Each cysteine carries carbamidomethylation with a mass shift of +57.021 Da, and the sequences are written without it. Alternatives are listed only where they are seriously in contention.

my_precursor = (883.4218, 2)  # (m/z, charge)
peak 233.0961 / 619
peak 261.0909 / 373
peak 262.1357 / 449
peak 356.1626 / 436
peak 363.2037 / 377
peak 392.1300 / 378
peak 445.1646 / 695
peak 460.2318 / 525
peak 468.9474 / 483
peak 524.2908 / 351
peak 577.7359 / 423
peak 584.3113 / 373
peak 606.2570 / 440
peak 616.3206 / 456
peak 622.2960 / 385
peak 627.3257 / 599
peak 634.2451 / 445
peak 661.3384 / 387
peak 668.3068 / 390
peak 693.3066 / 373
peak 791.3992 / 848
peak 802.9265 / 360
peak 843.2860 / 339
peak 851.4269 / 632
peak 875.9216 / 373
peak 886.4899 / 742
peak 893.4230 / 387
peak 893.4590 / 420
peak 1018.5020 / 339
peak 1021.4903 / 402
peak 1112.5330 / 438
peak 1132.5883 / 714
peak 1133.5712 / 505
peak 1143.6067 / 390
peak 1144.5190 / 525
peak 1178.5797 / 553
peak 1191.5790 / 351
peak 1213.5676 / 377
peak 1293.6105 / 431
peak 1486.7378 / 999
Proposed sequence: EMMEILQTELGESAGK
Conf.: fairly high, 85%
Mods: none
Precursor error: +0.9 ppm
Matched intensity: 18%
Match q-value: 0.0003
Species: Mus musculus
Measured neutral mass: 1764.829 Da
Peak annotations: {"y11": 1132.5883, "a2": 233.0961, "b5": 634.2451, "a5": 606.2570, "y7": 661.3384, "b3": 392.1300, "b2": 261.0909}

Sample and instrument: This one is from Mus musculus. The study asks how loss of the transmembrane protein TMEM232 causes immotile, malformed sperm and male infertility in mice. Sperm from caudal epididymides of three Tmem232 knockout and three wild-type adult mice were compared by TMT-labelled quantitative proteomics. Experimental condition: material: sperm from caudal epididymis; time: 8 weeks old; multiplexed genotypes: Tmem232 knockout and wild type. The digestion used trypsin. Spectra were acquired on timsTOF Pro. Peaks come from MaxQuant's processed lists, in which most multiply charged fragments are given as 1+.